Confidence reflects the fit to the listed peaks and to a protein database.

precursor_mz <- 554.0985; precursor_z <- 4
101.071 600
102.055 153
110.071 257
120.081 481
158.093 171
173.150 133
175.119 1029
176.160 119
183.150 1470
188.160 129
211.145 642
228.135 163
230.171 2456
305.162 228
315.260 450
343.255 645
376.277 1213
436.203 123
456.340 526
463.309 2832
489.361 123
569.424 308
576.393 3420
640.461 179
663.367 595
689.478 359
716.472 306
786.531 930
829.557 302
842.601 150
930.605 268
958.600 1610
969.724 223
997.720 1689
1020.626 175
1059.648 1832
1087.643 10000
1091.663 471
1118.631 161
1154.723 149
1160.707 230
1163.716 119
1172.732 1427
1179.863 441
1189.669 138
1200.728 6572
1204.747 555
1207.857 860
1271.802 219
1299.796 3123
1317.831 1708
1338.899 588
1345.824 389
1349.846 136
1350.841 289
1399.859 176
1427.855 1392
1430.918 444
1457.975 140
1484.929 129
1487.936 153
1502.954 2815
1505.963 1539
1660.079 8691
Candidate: [TMT6plex]-K[TMT6plex]ELEEIVQPIISK[TMT6plex] [secure, 99%]
PTMs: a TMT 6/10/11-plex tag on the N-terminus, a TMT 6/10/11-plex tag on K1 and a TMT 6/10/11-plex tag on K13
Molecular formula: C93[13C]12H180N19[15N]3O28
Calculated mass: 2212.3651 Da
Share of listed intensity explained: 60%
Backbone bonds with an ion: 11 of 12
Organism: Homo sapiens
Labelled peaks: 376.28 = y1; 463.31 = y2; 576.39 = y3; 689.48 = y4; 786.53 = y5; 716.47 = b2; 829.56 = b3; 958.60 = b4; 1087.64 = b5; 1200.73 = b6; 1299.80 = b7; 1427.86 = b8; 930.61 = a4; 1059.65 = a5; 1172.73 = a6; 1271.80 = a7; 1399.86 = a8; 183.15 = PI-CO internal; 211.15 = PI internal; 228.14 = VQ internal; 101.07 = immonium Q; 102.06 = immonium E; 230.17 = tag ion

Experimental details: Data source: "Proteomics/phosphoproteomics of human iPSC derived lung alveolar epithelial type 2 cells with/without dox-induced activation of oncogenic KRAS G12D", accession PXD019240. The sample derives from Homo sapiens. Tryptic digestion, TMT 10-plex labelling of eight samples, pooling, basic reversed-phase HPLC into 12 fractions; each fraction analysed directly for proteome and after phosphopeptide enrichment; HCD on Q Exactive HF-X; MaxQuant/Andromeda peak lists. Sample details: strain: iPSC line with NKX2-1 GFP and SFTPC tdTomato reporters; material: iPSC-derived alveolar epithelial type 2 cells; genotype: doxycycline-inducible KRAS G12D in AAVS1; extract: whole proteome; tmt mix: doxycycline vs vehicle. Proteins were proteolysed with trypsin. Mass spectrometer: Q Exactive HF-X. These are deconvoluted peaks, so an ion of higher charge, the precursor included, can appear at its 1+ m/z.